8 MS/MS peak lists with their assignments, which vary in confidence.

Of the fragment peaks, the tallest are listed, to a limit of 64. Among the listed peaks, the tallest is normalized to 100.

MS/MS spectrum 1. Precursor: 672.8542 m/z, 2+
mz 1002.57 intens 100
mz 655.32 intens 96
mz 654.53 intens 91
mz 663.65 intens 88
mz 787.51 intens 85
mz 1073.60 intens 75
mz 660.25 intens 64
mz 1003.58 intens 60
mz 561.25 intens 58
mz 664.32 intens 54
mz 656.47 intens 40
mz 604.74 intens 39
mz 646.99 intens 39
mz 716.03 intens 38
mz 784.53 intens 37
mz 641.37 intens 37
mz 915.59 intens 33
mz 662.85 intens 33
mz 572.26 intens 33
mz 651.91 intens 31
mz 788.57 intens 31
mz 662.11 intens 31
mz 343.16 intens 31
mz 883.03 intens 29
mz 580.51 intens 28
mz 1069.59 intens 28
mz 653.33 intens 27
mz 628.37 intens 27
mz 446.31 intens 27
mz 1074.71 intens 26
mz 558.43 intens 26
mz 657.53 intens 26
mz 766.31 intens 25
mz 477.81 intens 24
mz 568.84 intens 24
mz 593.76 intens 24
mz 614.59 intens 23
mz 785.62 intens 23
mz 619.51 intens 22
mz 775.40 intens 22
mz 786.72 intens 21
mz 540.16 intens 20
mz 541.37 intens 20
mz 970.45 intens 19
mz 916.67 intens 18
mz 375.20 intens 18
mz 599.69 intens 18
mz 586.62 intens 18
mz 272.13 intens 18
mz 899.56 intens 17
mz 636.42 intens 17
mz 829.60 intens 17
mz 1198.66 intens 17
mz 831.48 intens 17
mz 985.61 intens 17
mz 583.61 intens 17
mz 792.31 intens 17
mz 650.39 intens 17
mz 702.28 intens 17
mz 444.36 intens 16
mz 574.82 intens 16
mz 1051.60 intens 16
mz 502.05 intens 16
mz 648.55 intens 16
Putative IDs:
  N(+0.98)GVASQIIDAVEK: 98%
Modifications: deamidation on N1
Formula: C57H97N15O22
Share of listed intensity explained: 43%
Bond coverage: 9 of 12
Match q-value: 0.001
Neutral mass: 1343.694 Da
Ion assignments: y3 +VEK = 375.20, y4 +A = 446.31, y5 +D = 561.25, y7 +II = 787.51, y8 +Q = 915.59, y9 +S = 1002.57, y9^2+ = 502.05, y10 +A = 1073.60, b3 +N(+0.98)GV = 272.13, b4 +A = 343.16, b8 = 784.53, b9 +D = 899.56, b10 +A = 970.45, b11 +V = 1069.59, b12 +E = 1198.66, b6-H2O = 540.16, b7-H2O = 653.33, b11-H2O = 1051.60, prec-H2O^2+ = 663.65, b8 isotope = 785.62, y7 isotope = 788.57, y8 isotope = 916.67, y9 isotope = 1003.58, y10 isotope = 1074.71

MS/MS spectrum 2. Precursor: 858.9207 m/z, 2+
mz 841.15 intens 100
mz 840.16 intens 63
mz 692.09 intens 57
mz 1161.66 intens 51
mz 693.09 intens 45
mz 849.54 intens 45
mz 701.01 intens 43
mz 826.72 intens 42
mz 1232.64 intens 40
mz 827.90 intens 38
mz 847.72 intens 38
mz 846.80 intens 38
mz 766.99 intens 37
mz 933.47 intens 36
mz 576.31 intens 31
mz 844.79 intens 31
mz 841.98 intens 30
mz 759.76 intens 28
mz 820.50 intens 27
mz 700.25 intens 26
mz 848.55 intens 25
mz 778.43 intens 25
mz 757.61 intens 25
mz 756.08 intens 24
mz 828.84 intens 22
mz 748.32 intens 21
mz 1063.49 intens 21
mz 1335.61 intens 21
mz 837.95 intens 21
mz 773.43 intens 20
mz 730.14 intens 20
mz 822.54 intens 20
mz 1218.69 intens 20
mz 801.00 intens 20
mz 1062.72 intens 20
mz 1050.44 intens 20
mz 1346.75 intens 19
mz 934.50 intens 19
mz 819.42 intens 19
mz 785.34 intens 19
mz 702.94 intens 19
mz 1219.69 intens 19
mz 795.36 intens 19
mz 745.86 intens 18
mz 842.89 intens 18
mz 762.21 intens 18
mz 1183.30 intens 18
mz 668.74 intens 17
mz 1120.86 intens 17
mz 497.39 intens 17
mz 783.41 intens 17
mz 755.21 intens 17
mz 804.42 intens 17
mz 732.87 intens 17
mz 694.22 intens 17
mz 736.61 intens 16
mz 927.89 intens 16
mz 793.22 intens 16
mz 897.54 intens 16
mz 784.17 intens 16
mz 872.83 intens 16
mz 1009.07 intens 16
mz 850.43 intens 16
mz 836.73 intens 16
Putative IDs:
  LQELGLENGWGDTAGR isolated at M+1: 70%
Neutral mass: 1715.827 Da (M+1 peak)
Ion assignments: y6 = 576.31, y7 +W = 762.21, y8 +G = 819.42, y9 +N = 933.47, y12 +GLE = 1232.64, b7 = 783.41, b8 +N = 897.54, prec-H2O^2+ = 849.54, y9 isotope = 934.50

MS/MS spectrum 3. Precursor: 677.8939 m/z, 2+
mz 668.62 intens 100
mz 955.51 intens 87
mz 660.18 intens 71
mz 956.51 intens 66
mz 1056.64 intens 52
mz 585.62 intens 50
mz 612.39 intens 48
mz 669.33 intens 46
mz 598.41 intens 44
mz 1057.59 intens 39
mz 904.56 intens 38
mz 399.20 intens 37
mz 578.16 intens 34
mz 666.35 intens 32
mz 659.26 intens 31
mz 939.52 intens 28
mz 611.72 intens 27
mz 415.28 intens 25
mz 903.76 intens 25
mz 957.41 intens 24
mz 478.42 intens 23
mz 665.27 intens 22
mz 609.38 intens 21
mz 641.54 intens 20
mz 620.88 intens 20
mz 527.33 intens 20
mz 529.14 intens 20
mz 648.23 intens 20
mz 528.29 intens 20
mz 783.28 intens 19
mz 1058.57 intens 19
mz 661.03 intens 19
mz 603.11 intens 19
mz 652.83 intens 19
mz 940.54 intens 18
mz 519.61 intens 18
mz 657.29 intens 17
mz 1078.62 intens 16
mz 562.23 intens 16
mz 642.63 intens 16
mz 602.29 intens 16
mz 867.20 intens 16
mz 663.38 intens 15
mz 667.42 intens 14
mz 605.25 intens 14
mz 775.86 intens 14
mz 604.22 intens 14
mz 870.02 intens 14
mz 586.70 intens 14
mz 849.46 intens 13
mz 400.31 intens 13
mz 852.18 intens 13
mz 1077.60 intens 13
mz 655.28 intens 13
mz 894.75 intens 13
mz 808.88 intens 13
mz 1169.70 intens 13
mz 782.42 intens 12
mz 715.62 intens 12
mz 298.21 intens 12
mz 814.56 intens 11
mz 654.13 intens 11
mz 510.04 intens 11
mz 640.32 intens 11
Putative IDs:
  AIITPLKDSPWL isolated at M+1: 99%
Modifications: none
Formula: C65H104N14O17
Share of listed intensity explained: 39%
Bond coverage: 5 of 11
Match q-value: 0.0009
Neutral mass: 1353.773 Da (M+1 peak)
Ion assignments: y3 +PWL = 415.28, y8 = 955.51, y9 +T = 1056.64, y10 +I = 1169.70, y10^2+ = 585.62, b3 +AII = 298.21, b4 +T = 399.20, b6 +PL = 609.38, b9 +KDS = 939.52, y8^2+ or b5-H2O = 478.42, prec-H2O^2+ = 668.62, prec-NH3^2+ = 669.33, b4 isotope = 400.31, b9 isotope = 940.54, y8 isotope = 956.51, y9 isotope = 1057.59

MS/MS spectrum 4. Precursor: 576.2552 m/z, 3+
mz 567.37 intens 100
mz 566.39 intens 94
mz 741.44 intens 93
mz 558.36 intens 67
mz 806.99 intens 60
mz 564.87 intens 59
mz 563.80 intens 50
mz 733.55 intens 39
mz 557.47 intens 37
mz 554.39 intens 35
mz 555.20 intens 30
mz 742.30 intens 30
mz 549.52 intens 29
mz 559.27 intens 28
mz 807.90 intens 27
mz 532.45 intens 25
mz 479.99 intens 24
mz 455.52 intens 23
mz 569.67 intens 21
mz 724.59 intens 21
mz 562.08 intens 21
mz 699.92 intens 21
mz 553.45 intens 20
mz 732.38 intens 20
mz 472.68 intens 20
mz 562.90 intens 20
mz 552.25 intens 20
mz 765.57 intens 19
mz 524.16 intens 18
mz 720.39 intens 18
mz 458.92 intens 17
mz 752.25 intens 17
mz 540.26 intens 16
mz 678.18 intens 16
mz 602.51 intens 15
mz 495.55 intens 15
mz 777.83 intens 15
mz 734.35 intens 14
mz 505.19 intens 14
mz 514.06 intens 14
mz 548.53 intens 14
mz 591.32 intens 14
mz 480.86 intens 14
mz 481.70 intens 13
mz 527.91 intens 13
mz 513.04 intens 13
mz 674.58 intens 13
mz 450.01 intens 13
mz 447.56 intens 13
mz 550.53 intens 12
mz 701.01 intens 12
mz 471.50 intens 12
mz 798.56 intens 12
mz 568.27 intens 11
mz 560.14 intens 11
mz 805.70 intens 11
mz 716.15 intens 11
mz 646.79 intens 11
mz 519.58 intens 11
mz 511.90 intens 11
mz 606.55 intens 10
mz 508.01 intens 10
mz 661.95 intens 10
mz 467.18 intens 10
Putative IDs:
  LM(+15.99)EVHGDYSEDVGMK isolated at M+1: 95%
Modifications: oxidation on M2
Formula: C72H112N18O27S2
Share of listed intensity explained: 8%
Bond coverage: 4 of 14
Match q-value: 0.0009
Neutral mass: 1725.744 Da (M+1 peak)
Ion assignments: y6 = 678.18, y13^2+ = 733.55, y14^2+ +M(+15.99) = 806.99, b11^2+ = 646.79

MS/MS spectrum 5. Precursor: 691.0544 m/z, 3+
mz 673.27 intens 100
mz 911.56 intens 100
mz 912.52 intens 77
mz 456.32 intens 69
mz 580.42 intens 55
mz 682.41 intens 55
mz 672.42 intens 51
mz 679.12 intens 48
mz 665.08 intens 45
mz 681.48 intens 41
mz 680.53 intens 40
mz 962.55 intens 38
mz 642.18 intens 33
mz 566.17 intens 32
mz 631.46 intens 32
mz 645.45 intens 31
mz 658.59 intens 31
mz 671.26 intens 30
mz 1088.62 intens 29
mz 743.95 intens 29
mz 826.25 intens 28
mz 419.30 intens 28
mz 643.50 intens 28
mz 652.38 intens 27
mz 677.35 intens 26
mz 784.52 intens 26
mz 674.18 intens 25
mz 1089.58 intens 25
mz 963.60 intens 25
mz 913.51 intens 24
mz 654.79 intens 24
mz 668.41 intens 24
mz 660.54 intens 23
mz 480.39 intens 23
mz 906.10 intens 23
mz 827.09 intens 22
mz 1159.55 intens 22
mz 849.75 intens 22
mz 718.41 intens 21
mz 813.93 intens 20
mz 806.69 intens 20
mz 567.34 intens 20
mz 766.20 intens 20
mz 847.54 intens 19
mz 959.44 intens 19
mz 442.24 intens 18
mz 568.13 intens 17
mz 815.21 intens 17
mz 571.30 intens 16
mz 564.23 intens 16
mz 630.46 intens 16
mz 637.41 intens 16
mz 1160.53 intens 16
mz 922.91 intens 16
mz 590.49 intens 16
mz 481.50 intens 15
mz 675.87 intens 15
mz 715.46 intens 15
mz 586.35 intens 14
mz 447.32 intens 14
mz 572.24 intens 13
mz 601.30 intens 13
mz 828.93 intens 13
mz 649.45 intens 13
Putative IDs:
  LNDVEFAGIEAPVTQIILK isolated at M+1: 85%
Modifications: none
Formula: C95H156N22O29
Share of listed intensity explained: 29%
Bond coverage: 10 of 18
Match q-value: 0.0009
Neutral mass: 2070.141 Da (M+1 peak)
Ion assignments: y6 = 715.46, y8 +PV = 911.56, y8^2+ = 456.32, y15^2+ = 815.21, b4 = 442.24, b5 +E = 571.30, b6 +F = 718.41, b9 +AGI = 959.44, b9^2+ = 480.39, b10 +E = 1088.62, b11 +A = 1159.55, b11^2+ = 580.42, b16^2+ = 849.75, b17^2+ +I = 906.10, b18^2+ +L = 962.55, b10 isotope = 1089.58, b11 isotope = 1160.53

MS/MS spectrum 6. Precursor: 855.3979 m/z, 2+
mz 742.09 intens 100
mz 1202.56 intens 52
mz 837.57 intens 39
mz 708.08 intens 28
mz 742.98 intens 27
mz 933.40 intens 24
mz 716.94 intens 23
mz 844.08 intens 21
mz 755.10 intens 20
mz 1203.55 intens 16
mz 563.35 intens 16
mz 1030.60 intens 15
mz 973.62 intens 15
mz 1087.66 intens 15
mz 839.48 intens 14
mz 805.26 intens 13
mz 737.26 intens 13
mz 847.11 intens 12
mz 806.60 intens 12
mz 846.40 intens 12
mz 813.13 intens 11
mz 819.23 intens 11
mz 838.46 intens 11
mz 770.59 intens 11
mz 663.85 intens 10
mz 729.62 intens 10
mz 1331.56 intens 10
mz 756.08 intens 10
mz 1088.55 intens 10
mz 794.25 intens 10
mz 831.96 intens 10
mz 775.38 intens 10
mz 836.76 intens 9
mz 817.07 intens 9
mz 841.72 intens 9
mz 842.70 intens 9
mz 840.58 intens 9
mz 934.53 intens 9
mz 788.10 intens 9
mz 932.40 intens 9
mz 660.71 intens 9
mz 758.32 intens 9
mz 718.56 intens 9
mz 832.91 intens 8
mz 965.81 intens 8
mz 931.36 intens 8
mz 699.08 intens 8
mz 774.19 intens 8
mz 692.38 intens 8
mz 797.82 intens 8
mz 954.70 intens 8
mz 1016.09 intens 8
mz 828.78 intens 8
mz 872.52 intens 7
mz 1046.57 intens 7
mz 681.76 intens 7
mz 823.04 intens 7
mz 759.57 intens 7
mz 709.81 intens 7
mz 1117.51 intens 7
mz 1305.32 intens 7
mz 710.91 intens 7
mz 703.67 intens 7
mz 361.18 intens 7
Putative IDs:
  YNTEN(+0.98)GGPALESLTDK: 98%
Modifications: deamidation on N5
Formula: C72H112N18O30
Share of listed intensity explained: 27%
Bond coverage: 10 of 15
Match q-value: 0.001
Neutral mass: 1708.781 Da
Ion assignments: y5 = 563.35, y6 +E = 692.38, y7 +L = 805.26, y9 +PA = 973.62, y10 +G = 1030.60, y11 +G = 1087.66, y12 +N(+0.98) = 1202.56, y13 +E = 1331.56, y14^2+ +T = 716.94, y15^2+ +N = 774.19, b7 = 737.26, b3-H2O = 361.18, prec-H2O^2+ = 846.40, y11 isotope = 1088.55, y12 isotope = 1203.55

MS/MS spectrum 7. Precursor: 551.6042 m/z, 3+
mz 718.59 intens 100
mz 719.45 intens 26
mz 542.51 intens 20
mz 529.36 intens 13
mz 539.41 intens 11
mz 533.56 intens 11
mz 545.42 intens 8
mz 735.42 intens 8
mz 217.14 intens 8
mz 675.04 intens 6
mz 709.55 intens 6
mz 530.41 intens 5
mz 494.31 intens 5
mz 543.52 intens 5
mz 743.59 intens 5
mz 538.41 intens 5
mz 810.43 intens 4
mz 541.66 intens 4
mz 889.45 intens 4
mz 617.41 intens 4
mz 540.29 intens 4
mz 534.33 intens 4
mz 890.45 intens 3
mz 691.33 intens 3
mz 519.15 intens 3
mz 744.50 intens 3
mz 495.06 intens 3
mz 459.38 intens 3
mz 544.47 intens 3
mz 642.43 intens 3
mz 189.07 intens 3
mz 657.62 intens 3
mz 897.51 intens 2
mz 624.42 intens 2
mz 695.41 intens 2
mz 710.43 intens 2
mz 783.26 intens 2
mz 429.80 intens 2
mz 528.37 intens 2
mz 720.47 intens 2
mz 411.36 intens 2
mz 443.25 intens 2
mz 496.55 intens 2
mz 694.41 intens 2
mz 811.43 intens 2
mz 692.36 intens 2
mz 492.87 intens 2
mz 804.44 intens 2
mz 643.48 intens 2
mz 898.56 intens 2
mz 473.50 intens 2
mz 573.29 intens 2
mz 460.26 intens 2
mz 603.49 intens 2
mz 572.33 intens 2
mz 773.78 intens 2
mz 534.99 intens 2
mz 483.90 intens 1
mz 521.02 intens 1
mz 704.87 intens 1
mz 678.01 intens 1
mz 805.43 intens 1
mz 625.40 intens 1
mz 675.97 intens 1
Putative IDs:
  SESDFVEYAGLVAHK isolated at M+1: 99%
Modifications: none
Formula: C74H110N18O25
Share of listed intensity explained: 38%
Bond coverage: 7 of 14
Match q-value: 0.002
Neutral mass: 1651.791 Da (M+1 peak)
Ion assignments: y6 = 624.42, y7 +A = 695.41, y8^2+ +Y = 429.80, y9^2+ +E = 494.31, y11^2+ +FV = 617.41, y12^2+ +D = 675.04, y13^2+ +S = 718.59, b2 +SE = 217.14, a2 = 189.07

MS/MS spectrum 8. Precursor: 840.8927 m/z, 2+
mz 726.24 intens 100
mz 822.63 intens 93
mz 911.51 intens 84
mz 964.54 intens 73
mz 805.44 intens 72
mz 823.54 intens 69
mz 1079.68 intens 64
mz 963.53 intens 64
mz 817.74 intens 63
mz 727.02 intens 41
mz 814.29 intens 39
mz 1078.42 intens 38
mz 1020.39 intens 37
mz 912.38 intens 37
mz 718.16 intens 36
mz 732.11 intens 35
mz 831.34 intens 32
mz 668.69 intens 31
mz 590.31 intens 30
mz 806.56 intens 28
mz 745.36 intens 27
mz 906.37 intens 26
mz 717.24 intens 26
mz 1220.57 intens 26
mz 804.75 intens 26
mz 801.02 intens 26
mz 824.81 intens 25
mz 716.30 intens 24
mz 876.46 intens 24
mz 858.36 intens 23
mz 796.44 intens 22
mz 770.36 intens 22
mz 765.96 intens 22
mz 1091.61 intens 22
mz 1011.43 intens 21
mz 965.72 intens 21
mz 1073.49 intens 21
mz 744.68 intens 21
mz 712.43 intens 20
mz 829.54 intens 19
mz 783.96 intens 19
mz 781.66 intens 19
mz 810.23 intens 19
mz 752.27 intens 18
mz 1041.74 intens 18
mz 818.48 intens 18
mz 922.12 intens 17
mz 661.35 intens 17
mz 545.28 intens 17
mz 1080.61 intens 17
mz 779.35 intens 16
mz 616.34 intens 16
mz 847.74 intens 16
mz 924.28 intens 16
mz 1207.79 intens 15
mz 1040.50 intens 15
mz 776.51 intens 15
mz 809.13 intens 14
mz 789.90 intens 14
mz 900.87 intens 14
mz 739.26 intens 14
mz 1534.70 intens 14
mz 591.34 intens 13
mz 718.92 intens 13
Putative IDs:
  SMLEEASQSQAN(+0.98)GSLK: 90%
Modifications: deamidation on N12
Formula: C67H113N19O29S
Share of listed intensity explained: 23%
Bond coverage: 6 of 15
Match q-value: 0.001
Neutral mass: 1679.771 Da
Ion assignments: y7 = 718.16, y8 +S = 805.44, y10 +SQ = 1020.39, y12 +EA = 1220.57, y14^2+ +LE = 732.11, b6 = 661.35, b8 +SQ = 876.46, b9 +S = 963.53, b15 = 1534.70, b8-H2O = 858.36, y6 or b5 = 590.31, b10-H2O or y11-H2O = 1073.49, y11 or b10 = 1091.61, y8 isotope = 806.56

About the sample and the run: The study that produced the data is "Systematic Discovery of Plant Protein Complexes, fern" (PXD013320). Origin (species): Ceratopteris richardii. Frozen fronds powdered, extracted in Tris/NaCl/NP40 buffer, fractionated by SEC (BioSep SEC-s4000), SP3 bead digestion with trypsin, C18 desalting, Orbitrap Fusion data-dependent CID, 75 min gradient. Digestion of the proteins employed trypsin. The instrument was Orbitrap Fusion. The fragment scans are low resolution (about ±0.5 m/z).